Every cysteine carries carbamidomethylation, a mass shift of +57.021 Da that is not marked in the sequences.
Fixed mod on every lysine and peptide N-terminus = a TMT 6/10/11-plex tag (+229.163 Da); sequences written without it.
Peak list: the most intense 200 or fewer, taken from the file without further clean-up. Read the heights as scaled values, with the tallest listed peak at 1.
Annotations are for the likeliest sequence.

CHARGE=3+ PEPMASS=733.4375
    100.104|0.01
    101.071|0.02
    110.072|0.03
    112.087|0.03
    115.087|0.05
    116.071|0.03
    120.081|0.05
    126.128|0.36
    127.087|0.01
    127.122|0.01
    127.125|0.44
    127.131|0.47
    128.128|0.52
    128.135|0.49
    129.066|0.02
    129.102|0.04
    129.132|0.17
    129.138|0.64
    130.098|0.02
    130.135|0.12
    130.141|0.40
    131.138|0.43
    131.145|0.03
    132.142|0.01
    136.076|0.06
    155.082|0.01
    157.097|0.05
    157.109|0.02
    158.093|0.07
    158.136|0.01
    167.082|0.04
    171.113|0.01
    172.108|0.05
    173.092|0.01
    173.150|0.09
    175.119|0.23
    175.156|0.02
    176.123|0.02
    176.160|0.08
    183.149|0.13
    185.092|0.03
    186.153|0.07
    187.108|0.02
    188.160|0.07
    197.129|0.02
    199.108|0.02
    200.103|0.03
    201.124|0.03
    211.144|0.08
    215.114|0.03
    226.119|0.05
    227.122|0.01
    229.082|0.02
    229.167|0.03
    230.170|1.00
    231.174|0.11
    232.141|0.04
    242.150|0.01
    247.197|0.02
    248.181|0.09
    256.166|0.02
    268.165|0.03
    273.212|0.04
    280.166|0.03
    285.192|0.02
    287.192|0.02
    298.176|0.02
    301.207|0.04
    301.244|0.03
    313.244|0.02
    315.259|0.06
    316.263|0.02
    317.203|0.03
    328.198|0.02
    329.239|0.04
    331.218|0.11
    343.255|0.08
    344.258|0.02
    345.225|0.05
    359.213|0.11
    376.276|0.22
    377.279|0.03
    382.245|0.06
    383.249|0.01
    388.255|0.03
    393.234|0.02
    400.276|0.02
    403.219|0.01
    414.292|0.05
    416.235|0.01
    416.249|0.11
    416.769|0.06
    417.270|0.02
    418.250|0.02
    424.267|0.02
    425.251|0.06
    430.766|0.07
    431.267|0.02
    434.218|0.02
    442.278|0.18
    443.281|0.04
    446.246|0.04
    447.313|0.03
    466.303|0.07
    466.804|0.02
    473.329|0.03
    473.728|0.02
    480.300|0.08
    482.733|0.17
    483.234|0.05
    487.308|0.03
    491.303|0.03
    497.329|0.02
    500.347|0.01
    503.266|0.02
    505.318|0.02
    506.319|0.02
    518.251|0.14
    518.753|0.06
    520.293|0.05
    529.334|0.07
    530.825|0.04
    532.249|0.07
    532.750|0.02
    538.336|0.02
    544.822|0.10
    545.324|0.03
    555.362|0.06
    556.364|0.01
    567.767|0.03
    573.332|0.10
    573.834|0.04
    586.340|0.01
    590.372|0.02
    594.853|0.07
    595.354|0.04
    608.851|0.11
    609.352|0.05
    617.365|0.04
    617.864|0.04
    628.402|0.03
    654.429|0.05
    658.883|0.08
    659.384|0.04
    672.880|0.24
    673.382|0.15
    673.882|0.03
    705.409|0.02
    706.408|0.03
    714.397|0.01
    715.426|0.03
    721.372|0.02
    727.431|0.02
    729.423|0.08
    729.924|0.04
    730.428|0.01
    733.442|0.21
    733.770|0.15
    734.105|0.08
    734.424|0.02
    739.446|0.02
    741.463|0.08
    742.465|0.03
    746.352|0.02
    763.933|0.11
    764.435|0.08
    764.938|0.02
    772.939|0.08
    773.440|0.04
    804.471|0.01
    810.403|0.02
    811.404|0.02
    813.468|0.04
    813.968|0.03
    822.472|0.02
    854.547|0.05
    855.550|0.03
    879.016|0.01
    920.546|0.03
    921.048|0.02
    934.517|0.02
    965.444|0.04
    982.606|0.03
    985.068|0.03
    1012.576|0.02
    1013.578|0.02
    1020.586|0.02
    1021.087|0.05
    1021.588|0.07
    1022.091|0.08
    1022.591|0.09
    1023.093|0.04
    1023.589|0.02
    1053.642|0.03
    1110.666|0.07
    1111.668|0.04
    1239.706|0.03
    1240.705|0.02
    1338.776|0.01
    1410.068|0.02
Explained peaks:
mz,ion
101.071,immonium Q
112.087,immonium R-17
126.128,reporter ion
127.122,reporter ion
127.125,reporter ion
127.131,reporter ion
128.128,reporter ion
128.135,reporter ion
129.132,reporter ion
129.138,reporter ion
130.135,reporter ion
130.141,reporter ion
131.138,reporter ion
131.145,reporter ion
132.142,reporter ion M+1
157.109,y1-18
158.093,y1-17
175.119,y1
176.123,y1 M+1
215.114,y2-17
230.170,tag ion
231.174,tag ion M+1
232.141,y2
268.165,int. PLG
328.198,y3-17
331.218,a1
345.225,y3
359.213,b1
418.250,a2
424.267,y4-18
425.251,y4-17
430.766,b4(2+)
431.267,b4(2+) M+1
442.278,y4
443.281,y4 M+1
446.246,b2
480.300,b5(2+)
503.266,b3
538.336,y5-17
544.822,b6(2+)
545.324,b6(2+) M+1
555.362,y5
556.364,y5 M+1
573.332,b7(2+)
573.834,b7(2+) M+1
608.851,b8(2+)
609.352,b8(2+) M+1
654.429,y6
672.880,b9(2+)
673.382,b9(2+) M+1
673.882,b9(2+) M+2
727.431,prec-18(3+)
729.423,b10(2+)
729.924,b10(2+) M+1
730.428,b10(2+) M+2
741.463,y7
742.465,y7 M+1
763.933,b11-18(2+)
764.435,b11-18(2+) M+1
764.938,b11-18(2+) M+2
772.939,b11(2+)
773.440,b11(2+) M+1
813.468,b12-18(2+)
813.968,b12-18(2+) M+1
822.472,b12(2+)
854.547,y8
855.550,y8 M+1
879.016,b13(2+)
920.546,y16(2+)
921.048,y16(2+) M+1
982.606,y9
1053.642,y10
1110.666,y11
1111.668,y11 M+1
1239.706,y12
1240.705,y12 M+1
1338.776,y13
Putative peptide: ESGKVEGAQLSVLPLGR
Match confidence: 99%
Competing matches: none found
Calculated mass: 2197.2836 Da
Precursor mass error: +3.2 ppm
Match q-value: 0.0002
Source protein: Tic22-like family protein (EMIHUDRAFT_196543, R1C7W5)
Organism: Emiliania huxleyi
Order not shown by the fragments: none

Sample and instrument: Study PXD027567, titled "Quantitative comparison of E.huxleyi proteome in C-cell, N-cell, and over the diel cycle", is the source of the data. The sample was obtained from Emiliania huxleyi. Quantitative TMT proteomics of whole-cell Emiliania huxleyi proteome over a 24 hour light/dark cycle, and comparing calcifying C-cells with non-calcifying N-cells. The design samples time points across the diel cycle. Digestion protease: trypsin. Note that the data were acquired on Q Exactive HF with HCD fragmentation.